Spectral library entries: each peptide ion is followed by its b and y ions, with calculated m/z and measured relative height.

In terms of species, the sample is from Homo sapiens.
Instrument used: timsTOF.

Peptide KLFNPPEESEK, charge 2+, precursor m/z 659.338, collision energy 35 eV
363.187 565 y3
389.255 869 b3
600.350 912 b5
621.273 326 y5
697.403 478 b6
718.325 727 y6
815.378 999 y7
929.421 130 y8
1076.490 500 y9
1189.573 456 y10

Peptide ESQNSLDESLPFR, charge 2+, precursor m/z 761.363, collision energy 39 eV
175.119 470 y1
419.240 999 y3
459.183 434 b4
532.324 316 y4
546.215 244 b5
619.356 402 y5
659.299 362 b6
748.399 371 y6
774.326 253 b7
863.426 656 y7
903.369 212 b8
976.510 660 y8
990.401 104 b9
1063.542 588 y9
1177.585 271 y10
1305.643 212 y11

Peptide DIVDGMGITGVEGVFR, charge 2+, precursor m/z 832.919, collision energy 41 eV
500.235 635 b5
607.320 312 y5
706.388 999 y6
763.410 468 y7
864.457 333 y8
977.541 520 y9
1034.563 395 y10
1337.652 333 y13

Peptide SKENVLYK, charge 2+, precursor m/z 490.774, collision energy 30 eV
310.176 451 y2
345.177 213 b3
423.260 341 y3
459.220 367 b4
522.329 134 y4
558.288 498 b5
636.372 649 y5
671.372 501 b6
765.414 999 y6
834.436 149 b7
893.509 131 y7

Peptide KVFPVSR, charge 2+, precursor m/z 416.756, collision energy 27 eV
262.151 167 y2
361.219 305 y3
458.272 999 y4
605.341 669 y5
704.409 482 y6

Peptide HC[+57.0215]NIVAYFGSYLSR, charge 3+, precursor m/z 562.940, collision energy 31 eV
298.097 510 b2
375.235 523 y3
412.140 700 b3
525.224 999 b4
624.292 720 b5
625.330 686 y5
682.352 313 y6
695.329 829 b6
829.420 245 y7
858.393 700 b7
992.484 387 y8
1063.521 693 y9
1149.515 401 b10

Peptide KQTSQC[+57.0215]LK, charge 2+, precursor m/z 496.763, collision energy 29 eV
420.228 717 y3
548.286 869 y4
573.299 999 b5
635.318 662 y5
736.366 630 y6
864.424 478 y7

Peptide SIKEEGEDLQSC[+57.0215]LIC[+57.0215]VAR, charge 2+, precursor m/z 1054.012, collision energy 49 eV
345.224 999 y3
458.261 450 b4
505.255 191 y4
618.339 466 y5
644.325 433 b6
731.423 83 y6
773.368 316 b7
888.395 782 b8
978.486 483 y8
1001.479 616 b9
1216.569 475 b11
1602.768 100 b14

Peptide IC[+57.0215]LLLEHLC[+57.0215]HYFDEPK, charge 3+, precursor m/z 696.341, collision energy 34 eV
244.166 353 y2
274.122 999 b2
387.206 866 b3
488.235 353 y4
500.290 140 b4
548.232 539 y8++
635.304 999 y5
673.303 699 y10++
737.825 846 y11++
794.367 566 y12++
798.367 260 y6
800.394 386 b12++
850.909 773 y13++
879.476 500 b7
907.451 679 y14++
922.429 819 b14++
935.426 373 y7
987.466 819 y15++
1095.456 60 y8
1152.590 313 b9
1345.599 346 y10

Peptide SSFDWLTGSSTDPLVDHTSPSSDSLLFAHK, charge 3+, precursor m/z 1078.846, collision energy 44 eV
284.172 551 y2
437.167 176 b4
502.277 529 y4
615.361 455 y5
623.246 999 b5
736.330 639 b6
763.884 764 y14++
815.477 389 y7
821.397 816 y15++
837.378 463 b7
894.399 206 b8
927.473 786 y17++
973.942 720 b18++
976.000 757 y18++
981.431 786 b9
1033.513 529 y19++
1068.463 301 b10
1084.037 573 y20++
1127.553 727 y21++
1171.069 478 y22++
1199.580 433 y23++
1250.104 448 y24++
1284.538 220 b12
1306.646 375 y25++
1399.685 411 y26++

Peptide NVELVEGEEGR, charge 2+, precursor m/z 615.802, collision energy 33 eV
343.161 568 b3
361.183 207 y3
456.245 999 b4
490.226 383 y4
547.247 502 y5
676.290 849 y6
684.356 202 b6
775.358 884 y7
870.420 189 b8
888.442 634 y8
999.463 321 b9
1017.485 704 y9

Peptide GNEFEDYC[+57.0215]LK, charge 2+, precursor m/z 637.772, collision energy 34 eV
260.197 272 y2
301.114 658 b3
420.228 454 y3
448.183 323 b4
583.291 588 y4
698.318 999 y5
827.360 472 y6
974.429 291 y7
1103.471 36 y8

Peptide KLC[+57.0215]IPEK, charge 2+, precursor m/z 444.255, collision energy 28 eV
373.208 941 y3
486.292 669 y4
515.301 355 b4
612.354 809 b5
646.323 999 y5
741.396 446 b6
759.407 438 y6